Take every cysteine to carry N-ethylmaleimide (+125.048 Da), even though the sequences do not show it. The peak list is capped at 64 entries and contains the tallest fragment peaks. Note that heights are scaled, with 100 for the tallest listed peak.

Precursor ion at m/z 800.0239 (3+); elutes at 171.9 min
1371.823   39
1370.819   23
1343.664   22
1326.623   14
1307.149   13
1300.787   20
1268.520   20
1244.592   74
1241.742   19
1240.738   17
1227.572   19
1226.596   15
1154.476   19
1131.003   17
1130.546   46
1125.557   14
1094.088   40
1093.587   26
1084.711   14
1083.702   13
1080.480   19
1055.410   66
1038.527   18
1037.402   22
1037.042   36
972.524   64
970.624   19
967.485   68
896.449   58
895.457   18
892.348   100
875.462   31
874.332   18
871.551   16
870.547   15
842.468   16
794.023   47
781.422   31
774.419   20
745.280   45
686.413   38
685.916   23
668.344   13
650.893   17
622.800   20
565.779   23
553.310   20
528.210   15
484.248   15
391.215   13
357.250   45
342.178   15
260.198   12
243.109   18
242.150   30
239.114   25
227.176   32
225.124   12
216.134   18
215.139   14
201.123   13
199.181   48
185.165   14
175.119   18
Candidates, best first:
1) HTDDFEFYVNYADLDRYSK: secure, 99%
Calculated mass: 2397.0550 Da | Mass error: -2.1 ppm | Cleavages seen: 12 of 18 | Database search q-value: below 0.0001 | Source protein: Hypoxia up-regulated protein 1 (Grp170, O46067) | Position in protein: 469-487 | Protein's organism: Drosophila melanogaster | Observed mass: 2397.050 Da | Stretches of unproven order: D3-E6, R16-K19
Matched peaks:
1371.823   39 <unassigned>
1370.819   23 <unassigned>
1343.664   22 <y11>
1326.623   14 <y11-17>
1307.149   13 <unassigned>
1300.787   20 <unassigned>
1268.520   20 <b10>
1244.592   74 <y10>
1241.742   19 <unassigned>
1240.738   17 <unassigned>
1227.572   19 <y10-17>
1226.596   15 <unassigned>
1154.476   19 <b9>
1131.003   17 <y18^2>
1130.546   46 <y9>
1125.557   14 <unassigned>
1094.088   40 <unassigned>
1093.587   26 <unassigned>
1084.711   14 <unassigned>
1083.702   13 <unassigned>
1080.480   19 <y17^2>
1055.410   66 <b8>
1038.527   18 <unassigned>
1037.402   22 <b8-18>
1037.042   36 <unassigned>
972.524   64 <unassigned>
970.624   19 <unassigned>
967.485   68 <y8>
896.449   58 <y7>
895.457   18 <unassigned>
892.348   100 <b7>
875.462   31 <unassigned>
874.332   18 <b7-18>
871.551   16 <unassigned>
870.547   15 <unassigned>
842.468   16 <unassigned>
794.023   47 <parent-18^3>
781.422   31 <y6>
774.419   20 <unassigned>
745.280   45 <b6>
686.413   38 <unassigned>
685.916   23 <unassigned>
668.344   13 <y5>
650.893   17 <unassigned>
622.800   20 <y10^2>
565.779   23 <y9^2>
553.310   20 <y4>
528.210   15 <b8^2>
484.248   15 <y8^2>
391.215   13 <y6^2>
357.250   45 <unassigned>
342.178   15 <unassigned>
260.198   12 <unassigned>
243.109   18 <unassigned>
242.150   30 <unassigned>
239.114   25 <b2>
227.176   32 <unassigned>
225.124   12 <unassigned>
216.134   18 <y2-18>
215.139   14 <unassigned>
201.123   13 <unassigned>
199.181   48 <unassigned>
185.165   14 <unassigned>
175.119   18 <unassigned>

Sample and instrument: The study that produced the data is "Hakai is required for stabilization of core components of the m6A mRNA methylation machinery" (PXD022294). Sample: Drosophila melanogaster. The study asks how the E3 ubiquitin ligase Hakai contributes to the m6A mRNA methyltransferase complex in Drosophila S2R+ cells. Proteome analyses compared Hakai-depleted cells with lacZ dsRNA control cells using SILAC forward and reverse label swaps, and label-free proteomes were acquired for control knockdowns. Experimental condition: strain: S2R+; material: cells; genotype: control knockdown (lacZ dsRNA). Cleaved with trypsin. Peptides were fragmented with HCD and the spectra were recorded on Q Exactive Plus.